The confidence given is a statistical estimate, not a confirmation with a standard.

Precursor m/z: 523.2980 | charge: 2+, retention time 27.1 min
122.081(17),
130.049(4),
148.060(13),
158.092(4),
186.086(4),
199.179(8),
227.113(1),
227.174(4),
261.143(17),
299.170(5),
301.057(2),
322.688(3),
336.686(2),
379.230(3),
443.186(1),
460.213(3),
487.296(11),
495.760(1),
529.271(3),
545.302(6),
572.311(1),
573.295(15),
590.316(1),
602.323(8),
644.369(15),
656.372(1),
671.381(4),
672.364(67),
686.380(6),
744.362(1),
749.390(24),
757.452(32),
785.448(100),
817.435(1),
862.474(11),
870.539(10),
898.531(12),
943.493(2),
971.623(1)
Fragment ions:
- y1+, 148.06
- y2+, 261.14
- b4+, 460.21
- b5+, 573.30
- b6+, 672.36
- b6++, 336.69
- b7+, 785.45
- b8+, 898.53
- y1-H2O+, 130.05
- b2-NH3+, 227.11
- b4-NH3+, 443.19
- a5+, 545.30
- a6+, 644.37
- a7+, 757.45
- a8+, 870.54
- int(LI-CO), 199.18
- int(LI), 227.17
What it could be:
1) SRDTIVLIE - confident
Modified residues: none; Molecular formula: C45H80N12O16; Matched intensity: 73%; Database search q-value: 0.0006; Neutral mass: 1044.581 Da; Order taken from the database: S1-T4
Likely also present: NAIFDGLAAR, charge 2, m/z 524.28; its peaks: b2+ 186.09, b3+ 299.17, y5+ 487.30, y6+ 602.32, y7+ 749.39, y8+ 862.47

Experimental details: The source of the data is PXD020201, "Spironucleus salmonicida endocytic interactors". The sample was prepared from Spironucleus salmonicida. Experimental condition: extract: native anti-HA co-immunoprecipitation eluate. Proteolysis was carried out with trypsin. The measurements were made on Orbitrap Fusion Lumos.